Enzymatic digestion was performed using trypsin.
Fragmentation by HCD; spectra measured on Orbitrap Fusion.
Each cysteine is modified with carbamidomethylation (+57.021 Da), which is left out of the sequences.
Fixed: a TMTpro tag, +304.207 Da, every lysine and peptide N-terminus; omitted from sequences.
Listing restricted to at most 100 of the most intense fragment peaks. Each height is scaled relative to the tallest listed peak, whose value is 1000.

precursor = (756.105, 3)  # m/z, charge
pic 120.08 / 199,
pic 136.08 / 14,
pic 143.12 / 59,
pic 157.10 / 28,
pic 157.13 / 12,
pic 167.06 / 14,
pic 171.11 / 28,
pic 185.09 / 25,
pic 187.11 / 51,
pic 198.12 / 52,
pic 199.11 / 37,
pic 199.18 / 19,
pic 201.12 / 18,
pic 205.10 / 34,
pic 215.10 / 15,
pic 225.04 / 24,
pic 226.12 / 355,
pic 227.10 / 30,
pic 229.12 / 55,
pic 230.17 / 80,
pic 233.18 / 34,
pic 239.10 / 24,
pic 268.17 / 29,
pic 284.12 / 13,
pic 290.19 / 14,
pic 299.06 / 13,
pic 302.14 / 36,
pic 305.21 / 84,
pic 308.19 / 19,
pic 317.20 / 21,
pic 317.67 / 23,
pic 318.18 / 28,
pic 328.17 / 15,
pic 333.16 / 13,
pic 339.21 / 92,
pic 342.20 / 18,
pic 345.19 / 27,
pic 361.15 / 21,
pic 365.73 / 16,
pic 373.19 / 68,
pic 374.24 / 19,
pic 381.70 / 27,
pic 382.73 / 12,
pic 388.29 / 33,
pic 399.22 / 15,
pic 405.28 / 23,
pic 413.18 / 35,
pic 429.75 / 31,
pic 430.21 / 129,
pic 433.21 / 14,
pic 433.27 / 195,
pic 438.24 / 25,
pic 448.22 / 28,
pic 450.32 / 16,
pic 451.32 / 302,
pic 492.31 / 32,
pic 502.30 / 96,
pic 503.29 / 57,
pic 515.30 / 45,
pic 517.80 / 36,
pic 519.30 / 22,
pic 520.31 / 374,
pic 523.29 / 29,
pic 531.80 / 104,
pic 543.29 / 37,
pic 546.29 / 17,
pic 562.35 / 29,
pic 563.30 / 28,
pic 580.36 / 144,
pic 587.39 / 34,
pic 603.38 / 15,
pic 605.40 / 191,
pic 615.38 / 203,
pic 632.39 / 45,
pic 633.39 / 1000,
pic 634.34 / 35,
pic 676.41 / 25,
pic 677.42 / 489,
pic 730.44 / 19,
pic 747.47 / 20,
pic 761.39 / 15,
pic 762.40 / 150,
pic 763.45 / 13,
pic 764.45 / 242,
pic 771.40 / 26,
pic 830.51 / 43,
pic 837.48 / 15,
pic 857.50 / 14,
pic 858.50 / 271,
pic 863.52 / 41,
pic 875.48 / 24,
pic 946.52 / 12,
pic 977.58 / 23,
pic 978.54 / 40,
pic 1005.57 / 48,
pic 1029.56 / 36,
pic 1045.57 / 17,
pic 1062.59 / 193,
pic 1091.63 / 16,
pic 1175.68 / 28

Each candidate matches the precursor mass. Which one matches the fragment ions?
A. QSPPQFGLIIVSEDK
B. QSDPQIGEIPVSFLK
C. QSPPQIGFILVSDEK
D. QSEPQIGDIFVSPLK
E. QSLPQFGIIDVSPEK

Result: E, QSLPQFGIIDVSPEK. Matched b and y ions per candidate: 3 for A, 3 for B, 4 for C, 3 for D and 17 for E.

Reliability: 99%
Explained peaks: 633.39: b3, 677.42: y3, 520.31: b2, 226.12: internal PQ, 451.32: y1, 858.50: b5, 764.45: y4, 615.38: b3-H2O, 120.08: imm. F, 433.27: b1, 1062.59: b7, 605.40: a3, 580.36: y2, 430.21: internal PQFG, 502.30: b2-H2O, 339.21: y3^2, 305.21: tag ion, 373.19: internal PQF, 143.12: internal GI-CO, 229.12: internal ID, 198.12: internal PQ-CO, 187.11: internal VS, 1005.57: b6, 830.51: a5, 863.52: y5, 978.54: y6, 199.11: internal PE-CO, 543.29: internal PQFGI, 302.14: internal DVS, 205.10: internal FG, 492.31: a2, 227.10: internal PE, 562.35: y2-H2O, 1175.68: b8, 171.11: internal GI, 318.18: internal FGI, 157.10: internal SP-CO, 185.09: internal SP, 977.58: a6, 405.28: a1, 730.44: b4, 201.12: internal SL, 342.20: internal IID, 1045.57: b7-NH3, 1091.63: y7, 399.22: internal GIID, 215.10: internal DV, 333.16: internal QFG, 284.12: internal DVS-H2O, 382.73: y4^2